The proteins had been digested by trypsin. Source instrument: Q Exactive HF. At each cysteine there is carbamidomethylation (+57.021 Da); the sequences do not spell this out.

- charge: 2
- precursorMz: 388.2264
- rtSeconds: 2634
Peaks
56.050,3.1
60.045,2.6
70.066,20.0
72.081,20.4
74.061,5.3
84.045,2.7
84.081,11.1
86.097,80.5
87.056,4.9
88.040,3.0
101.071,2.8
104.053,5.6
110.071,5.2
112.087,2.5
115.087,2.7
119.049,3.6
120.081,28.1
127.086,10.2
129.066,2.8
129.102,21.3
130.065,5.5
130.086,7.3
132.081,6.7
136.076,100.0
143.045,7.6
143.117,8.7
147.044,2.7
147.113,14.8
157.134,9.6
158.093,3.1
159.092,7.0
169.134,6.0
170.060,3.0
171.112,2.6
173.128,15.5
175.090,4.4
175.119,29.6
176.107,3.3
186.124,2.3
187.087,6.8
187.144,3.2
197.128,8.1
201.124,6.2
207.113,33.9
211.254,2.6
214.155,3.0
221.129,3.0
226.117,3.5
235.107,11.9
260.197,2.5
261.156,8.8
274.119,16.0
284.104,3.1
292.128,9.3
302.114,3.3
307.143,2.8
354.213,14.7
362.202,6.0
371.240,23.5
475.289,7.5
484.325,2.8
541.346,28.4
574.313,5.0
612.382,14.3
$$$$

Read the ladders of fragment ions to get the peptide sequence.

The precursor's neutral mass is 774.438 Da, given m/z 388.2264 and charge 2+.

y fragments, read from the C-terminus, starting with one water and one proton (19.018):
y1 175.119: +156.101 = R
y3 371.240: +196.121 = a gap that could be P + V
y4 484.325: +113.085 = L/I
y5 541.346: +57.021 = G
y6 612.382: +71.036 = A
End of the y ladder to MH+: 163.06 = Y

With a proton (1.007) as the starting point, the b ladder from the N-terminus reads:
b2 235.107: +234.100 = a gap that could be A + Y, or F + S, or H + P
b3 292.128: +57.021 = G

So far the sequence reads YAGL[gap 196.121]R, with masses in place of the unread parts. Each L may be isoleucine.

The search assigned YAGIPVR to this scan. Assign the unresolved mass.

PV accounts for the 196.121 gap (calc. 196.121).
Whole peptide: calculated 774.439 Da, measured 774.438.

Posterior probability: 0.99
Peak assignments: Y immonium = 136.076; L/I immonium = 86.097; a2 = 207.113; y1 = 175.119; y5 = 541.346; y3 = 371.240; V immonium = 72.081; P immonium = 70.066; b3-H2O = 274.119; y3-NH3 = 354.213; y6 = 612.382; b2 = 235.107; b3 = 292.128; internal-GI-CO = 143.117; internal-PV = 197.128; internal-PV-CO = 169.134; y1-NH3 = 158.093; internal-AG = 129.066; internal-AG-CO = 101.071; y4 = 484.325; internal-GI = 171.112; R-NH3 immonium = 112.087